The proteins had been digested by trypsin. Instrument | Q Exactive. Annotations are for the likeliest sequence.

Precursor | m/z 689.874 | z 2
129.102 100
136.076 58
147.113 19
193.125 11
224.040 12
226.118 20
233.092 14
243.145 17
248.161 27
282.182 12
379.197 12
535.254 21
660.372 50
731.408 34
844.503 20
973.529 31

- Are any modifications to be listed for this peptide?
  No.

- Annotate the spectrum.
  y1 147.113
y2 248.161
y3 379.197
y6 660.372
y7 731.408
y8 844.503
y9 973.529
b4 535.254
y1-H2O 129.102
internal NK 243.145
internal IAP 282.182
imm Y 136.076

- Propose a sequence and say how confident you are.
    YNKEIAPALMTK [99%]